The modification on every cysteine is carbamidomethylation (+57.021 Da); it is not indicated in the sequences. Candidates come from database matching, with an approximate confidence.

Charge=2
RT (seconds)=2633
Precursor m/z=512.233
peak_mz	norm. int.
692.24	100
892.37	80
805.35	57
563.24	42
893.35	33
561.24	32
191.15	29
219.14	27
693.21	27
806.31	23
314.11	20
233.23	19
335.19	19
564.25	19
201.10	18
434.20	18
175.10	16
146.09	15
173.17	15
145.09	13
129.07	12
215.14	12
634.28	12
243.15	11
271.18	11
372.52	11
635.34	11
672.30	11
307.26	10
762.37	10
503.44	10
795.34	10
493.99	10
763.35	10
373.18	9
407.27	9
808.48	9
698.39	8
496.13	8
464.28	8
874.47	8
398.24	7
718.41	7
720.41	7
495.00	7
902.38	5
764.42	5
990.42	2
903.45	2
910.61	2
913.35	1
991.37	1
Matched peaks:
175.10  y1+
335.19  y2+
434.20  y3+
563.24  y4+
692.24  y5+
805.35  y6+
892.37  y7+
219.14  b2+
874.47  y7-H2O+
201.10  b2-H2O+
314.11  b3-H2O+
191.15  a2+
503.44  prec-H2O++
564.25  y4+ isotope
693.21  y5+ isotope
806.31  y6+ isotope
893.35  y7+ isotope
Leading candidate: MSIEEVCR - very high, 99%
PTMs: only the fixed ones
Backbone bonds with an ion: 7 of 7
Protein: Sodium/potassium-transporting ATPase subunit alpha (atp1a3a, Q6P271)
Neutral mass: 1022.451 Da

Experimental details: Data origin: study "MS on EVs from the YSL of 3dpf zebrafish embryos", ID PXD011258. The sample was prepared from Danio rerio. The study characterises extracellular vesicles (exosomes) in zebrafish using CD63-pHluorin as a marker. EVs from cultured zebrafish fibroblasts were profiled first. Then EVs from dissociated 3 dpf embryos expressing CD63-pHluorin in the yolk syncytial layer were enriched by GFP-trap and compared with a background pull-down from non-expressing control embryos. Conditions of this sample: material: extracellular vesicles. Digestion of the proteins employed trypsin. Precursors were fragmented using HCD; instrument: LTQ Orbitrap. Fragment tolerance: 0.5 m/z.